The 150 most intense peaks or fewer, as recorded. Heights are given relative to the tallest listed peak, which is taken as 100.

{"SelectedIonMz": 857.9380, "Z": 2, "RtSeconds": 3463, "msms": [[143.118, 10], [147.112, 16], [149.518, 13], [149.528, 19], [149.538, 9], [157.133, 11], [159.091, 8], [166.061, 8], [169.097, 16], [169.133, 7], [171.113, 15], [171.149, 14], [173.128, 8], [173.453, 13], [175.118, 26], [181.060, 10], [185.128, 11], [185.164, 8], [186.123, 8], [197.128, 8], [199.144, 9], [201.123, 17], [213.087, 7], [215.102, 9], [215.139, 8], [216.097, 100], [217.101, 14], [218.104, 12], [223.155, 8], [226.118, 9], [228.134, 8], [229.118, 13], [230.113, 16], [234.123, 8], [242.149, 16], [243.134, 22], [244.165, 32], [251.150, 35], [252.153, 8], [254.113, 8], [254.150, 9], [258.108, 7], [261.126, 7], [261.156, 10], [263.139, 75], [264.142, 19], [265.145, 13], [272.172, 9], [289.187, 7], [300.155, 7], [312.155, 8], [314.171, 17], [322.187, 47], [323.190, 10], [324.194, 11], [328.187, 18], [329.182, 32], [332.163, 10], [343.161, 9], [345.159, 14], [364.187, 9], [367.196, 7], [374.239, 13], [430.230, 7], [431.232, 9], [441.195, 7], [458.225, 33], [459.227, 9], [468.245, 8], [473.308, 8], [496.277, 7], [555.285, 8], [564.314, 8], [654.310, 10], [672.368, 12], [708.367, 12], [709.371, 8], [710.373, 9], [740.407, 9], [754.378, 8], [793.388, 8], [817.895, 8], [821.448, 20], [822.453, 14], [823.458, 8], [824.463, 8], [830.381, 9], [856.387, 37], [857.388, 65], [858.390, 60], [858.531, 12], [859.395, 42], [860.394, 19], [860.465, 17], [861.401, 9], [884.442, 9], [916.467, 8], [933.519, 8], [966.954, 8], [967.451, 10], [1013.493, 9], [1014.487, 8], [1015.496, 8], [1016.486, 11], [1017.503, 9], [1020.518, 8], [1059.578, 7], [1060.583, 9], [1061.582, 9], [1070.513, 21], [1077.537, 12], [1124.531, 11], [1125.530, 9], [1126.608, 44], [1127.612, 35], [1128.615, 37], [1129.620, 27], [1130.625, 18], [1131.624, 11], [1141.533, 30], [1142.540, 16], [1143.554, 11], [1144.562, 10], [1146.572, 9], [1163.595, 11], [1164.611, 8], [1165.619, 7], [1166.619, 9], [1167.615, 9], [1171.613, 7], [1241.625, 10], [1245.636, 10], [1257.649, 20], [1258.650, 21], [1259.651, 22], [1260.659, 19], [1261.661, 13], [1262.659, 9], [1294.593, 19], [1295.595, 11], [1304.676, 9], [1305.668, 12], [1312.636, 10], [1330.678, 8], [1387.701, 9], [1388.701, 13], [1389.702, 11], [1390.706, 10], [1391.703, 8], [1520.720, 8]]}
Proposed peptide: SQIEMPIDDNVVLNK
How sure: 0.99
Elemental formula: C73H123N19O26S | Calculated monoisotopic mass: 1713.8607 Da | Share of listed intensity explained: 22% | Cleavages seen: 9 of 14 | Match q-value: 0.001 | Protein's organism: Escherichia coli | Stretches of unproven order: S1-Q2, P6-I7, D8-V11
Fragment assignments:
- 147.112: y1
- 261.156: y2
- 374.239: y3
- 473.308: y4
- 916.467: y8
- 1126.608: y10
- 1257.649: y11
- 216.097: b2
- 329.182: b3
- 458.225: b4
- 312.155: b3-NH3
- 441.195: b4-NH3
- 430.230: a4
- 217.101: b2 13C
- 459.227: b4 13C
- 1127.612: y10 13C
- 1128.615: y10 13C2
- 1129.620: y10 13C3
- 1258.650: y11 13C
- 1259.651: y11 13C2
- 1260.659: y11 13C3

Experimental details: The sample was taken from Escherichia coli. The sample: material: cells; medium: M9 minimal medium with glucose; extract: TCA-acetone protein extract, FASP tryptic digest; treatment: 13C-glucose labelling; dose: 5% 13C atom abundance. Peptides were produced with trypsin as the protease. Acquired on Orbitrap Fusion with HCD.